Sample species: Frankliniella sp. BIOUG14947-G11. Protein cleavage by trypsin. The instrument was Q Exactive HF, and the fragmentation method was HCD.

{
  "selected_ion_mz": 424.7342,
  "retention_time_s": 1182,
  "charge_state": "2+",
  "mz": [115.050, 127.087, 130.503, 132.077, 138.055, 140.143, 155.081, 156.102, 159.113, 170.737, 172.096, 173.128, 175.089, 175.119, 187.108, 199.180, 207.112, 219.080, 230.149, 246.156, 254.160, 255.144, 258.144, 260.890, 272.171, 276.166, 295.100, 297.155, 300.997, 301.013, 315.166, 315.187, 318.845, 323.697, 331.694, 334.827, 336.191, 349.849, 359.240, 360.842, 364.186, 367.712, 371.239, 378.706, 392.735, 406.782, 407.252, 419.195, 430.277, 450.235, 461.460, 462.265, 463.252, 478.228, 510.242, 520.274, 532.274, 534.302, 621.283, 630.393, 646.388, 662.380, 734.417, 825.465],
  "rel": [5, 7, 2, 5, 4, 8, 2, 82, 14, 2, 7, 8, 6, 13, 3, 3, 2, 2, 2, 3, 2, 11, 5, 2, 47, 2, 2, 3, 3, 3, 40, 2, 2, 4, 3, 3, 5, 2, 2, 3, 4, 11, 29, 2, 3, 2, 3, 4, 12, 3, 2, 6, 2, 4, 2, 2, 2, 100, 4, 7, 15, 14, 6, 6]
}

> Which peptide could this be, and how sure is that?
1. GGK[Lactyl]YVPR | fairly confident, 90%

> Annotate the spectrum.
y1+ at 175.12; y2+ at 272.17; y3+ at 371.24; y4+ at 534.30; y5+ at 734.42; y5++ at 367.71; b2+ at 115.05; b3+ at 315.17; b4+ at 478.23; y2-H2O+ at 254.16; y2-NH3+ at 255.14; b3-H2O+ at 297.16; a4+ at 450.24; internal GK[Lactyl]-CO at 230.15; internal GK[Lactyl] at 258.14; internal K[Lactyl]Y-CO at 336.19; internal K[Lactyl]Y at 364.19; internal K[Lactyl]YV at 463.25; internal GK[Lactyl]YV at 520.27

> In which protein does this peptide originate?
Tubulin beta chain (LOC113202617, A0A6J1RWK0, Frankliniella occidentalis), residues 58 to 64 (not unique: other genes encoding it, 9).

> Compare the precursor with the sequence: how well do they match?
Theoretical m/z = 424.7349, thus error = -1.6 ppm.

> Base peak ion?
Peak m/z 534.302 -> y4+: the last 4 residues (YVPR), charge 1+.

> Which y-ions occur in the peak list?
y1, y2, y3, y4 and y5.